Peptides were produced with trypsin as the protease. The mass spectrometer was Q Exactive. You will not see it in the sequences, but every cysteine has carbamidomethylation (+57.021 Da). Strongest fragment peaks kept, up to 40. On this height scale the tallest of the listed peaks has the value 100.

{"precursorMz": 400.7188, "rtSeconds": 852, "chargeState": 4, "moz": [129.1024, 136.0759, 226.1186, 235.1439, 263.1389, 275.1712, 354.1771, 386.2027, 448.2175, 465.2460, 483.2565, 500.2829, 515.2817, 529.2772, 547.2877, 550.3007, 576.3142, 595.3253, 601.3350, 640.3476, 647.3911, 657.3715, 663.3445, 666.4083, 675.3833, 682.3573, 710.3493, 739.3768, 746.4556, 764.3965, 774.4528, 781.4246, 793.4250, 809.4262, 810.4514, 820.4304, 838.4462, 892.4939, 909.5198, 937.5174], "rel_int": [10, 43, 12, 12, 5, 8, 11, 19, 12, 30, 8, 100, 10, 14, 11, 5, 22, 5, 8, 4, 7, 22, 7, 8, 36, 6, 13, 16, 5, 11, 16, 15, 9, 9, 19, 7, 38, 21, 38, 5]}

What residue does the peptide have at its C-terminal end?
Residue: lysine (K).

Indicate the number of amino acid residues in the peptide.
13 residues in total.

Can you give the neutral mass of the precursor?
With 1.00728 as the proton mass, (m/z − 1.00728) × 4 = 1598.846 Da.

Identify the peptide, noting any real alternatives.
KN[Deamidated]GFKVYVYPQQK (90%)

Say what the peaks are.
  275.1712 y2
  500.2829 y4
  663.3445 y5
  448.2175 b4
  576.3142 b5
  675.3833 b6
  838.4462 b7
  937.5174 b8
  129.1024 y1-H2O
  386.2027 y3-NH3
  483.2565 y4-NH3
  226.1186 b2-H2O
  657.3715 b6-H2O
  820.4304 b7-H2O
  647.3911 a6
  810.4514 a7
  909.5198 a8
  235.1439 int. VY-CO
  263.1389 int. VY
  354.1771 int. PQQ
  136.0759 imm Y

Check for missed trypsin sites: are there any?
2 found, after K1 and K5.

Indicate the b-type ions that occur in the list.
b4, b5, b6, b7 and b8.

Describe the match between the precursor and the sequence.
The theoretical value, m/z 400.7187, yields a relative error of +0.3 ppm.

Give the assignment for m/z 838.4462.
The peak at m/z 838.4462 is the ion b7, which here means the first 7 residues (KNGFKVY), charge 1+.